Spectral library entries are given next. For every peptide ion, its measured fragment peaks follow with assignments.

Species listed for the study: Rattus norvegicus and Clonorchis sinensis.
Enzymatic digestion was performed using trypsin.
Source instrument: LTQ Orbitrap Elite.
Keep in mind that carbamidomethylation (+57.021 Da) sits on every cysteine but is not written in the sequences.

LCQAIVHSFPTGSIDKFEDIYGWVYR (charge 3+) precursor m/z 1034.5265
101.072: 387 (Imm-Q);
110.072: 912 (Imm-H);
120.082: 423 (Imm-F);
129.103: 999;
131.119: 550;
133.044: 232 (Imm-C(cam));
136.077: 325 (Imm-Y);
147.114: 190;
157.134: 207;
159.092: 305 (Imm-W);
175.120: 599 (y1);
178.065: 126;
183.114: 128 (int. SI-H2O);
199.109: 162 (int. PT);
200.104: 248 (int. QA);
201.125: 152 (int. SI);
214.120: 132;
225.100: 449 (int. HS);
226.120: 359;
229.120: 153 (int. ID);
233.166: 143;
237.136: 337 (int. VH);
244.130: 319 (int. DK);
246.129: 287 (a2);
257.097: 159;
259.094: 136;
260.198: 145;
274.124: 679 (b2);
289.098: 377 (int. CQ);
297.121: 214;
306.158: 138 (int. VHS-H2O);
311.175: 166;
313.189: 228 (int. QAI);
321.159: 205 (y2-NH3);
324.146: 140;
324.168: 138 (int. VHS);
325.151: 168;
330.132: 177;
338.185: 153 (y2);
343.162: 165 (int. PTGS);
358.163: 150 (int. EDI);
360.135: 426 (int. CQA);
372.171: 155 (int. HSF);
401.207: 192;
402.183: 473 (b3);
407.269: 289;
417.164: 230;
437.256: 178 (y3);
473.221: 643 (b4);
506.340: 141;
516.234: 164;
530.250: 240;
571.278: 132 (int. PTGSID);
572.286: 207;
629.320: 170;
680.356: 320 (y5);
843.421: 362 (y6);
956.506: 476 (y7);
1071.532: 306 (y8);
1200.581: 470 (y9);
1347.651: 474 (y10);
1475.748: 227 (y11);
1590.786: 178 (y12);
1591.774: 205
Confidence in the match: 99%

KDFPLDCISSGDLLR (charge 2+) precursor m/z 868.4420
101.071: 157;
101.108: 119 (a1);
102.055: 120;
110.072: 543;
120.082: 739 (Imm-F);
129.066: 127;
129.103: 836;
130.087: 139;
136.077: 767;
147.114: 296;
158.092: 142 (y1-NH3);
159.092: 433;
169.061: 235;
171.114: 154;
173.129: 229;
175.120: 999 (y1);
183.150: 464;
186.088: 726;
199.072: 153;
199.109: 152;
199.181: 121;
201.124: 158;
209.093: 140;
211.146: 150;
215.141: 409;
217.137: 472;
226.120: 330 (b2-H2O);
227.104: 191 (b2-NH3);
243.135: 739;
244.129: 276 (b2);
248.161: 125;
271.177: 141 (y2-NH3);
276.066: 134;
283.143: 150;
288.134: 122;
288.203: 150 (y2);
299.140: 240;
300.157: 140;
301.131: 178;
312.158: 624;
313.154: 111;
318.146: 119;
326.173: 364 (int. PLD);
327.132: 138;
330.168: 527;
345.216: 398;
349.152: 163;
373.188: 216 (b3-H2O);
391.199: 281 (b3);
401.290: 622 (y3);
417.251: 210;
456.249: 190;
486.206: 202 (int. PLDC);
660.368: 112 (y6);
747.404: 393 (y7);
860.484: 117 (y8);
931.454: 491;
1020.522: 481 (y9);
1078.525: 199;
1135.549: 452 (y10);
1225.607: 149;
1248.641: 291 (y11);
1249.620: 121;
1345.692: 494 (y12)
Confidence in the match: 99%

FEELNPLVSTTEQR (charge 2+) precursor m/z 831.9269
101.071: 87 (Imm-Q);
102.056: 145 (Imm-E);
110.072: 247;
116.071: 67;
120.081: 927 (Imm-F);
129.103: 243;
130.087: 70;
136.077: 201;
147.114: 124;
158.093: 121 (y1-NH3);
159.093: 771;
171.113: 75;
173.129: 66;
175.120: 490 (y1);
183.113: 68;
183.150: 383 (int. PL-CO);
186.092: 65;
187.087: 99;
189.103: 71;
197.129: 134;
199.109: 101;
200.140: 68 (int. LN-CO);
201.124: 89;
211.146: 334 (int. PL);
212.104: 82 (int. NP);
215.140: 141;
217.082: 95;
217.099: 87;
225.124: 74;
227.104: 73;
228.135: 128 (int. LN);
241.082: 86 (int. EE-H2O);
247.145: 88;
249.125: 839 (a2);
258.145: 65;
259.093: 181 (int. EE);
272.161: 101;
277.120: 984 (b2);
280.166: 70;
286.153: 139 (y2-NH3);
298.177: 104;
303.180: 294 (y2);
308.161: 88;
310.214: 131 (int. PLV);
312.157: 187;
325.189: 112 (int. LNP);
329.114: 156;
330.167: 79;
339.167: 81;
354.169: 66;
372.184: 88;
389.215: 76;
406.164: 440 (b3);
533.267: 77 (y4);
568.343: 102;
573.318: 92;
634.318: 72 (y5);
721.353: 401 (y6);
820.421: 256 (y7);
933.518: 163;
1012.538: 81;
1030.559: 999 (y9);
1031.547: 76;
1144.598: 248 (y10)
Confidence in the match: 99%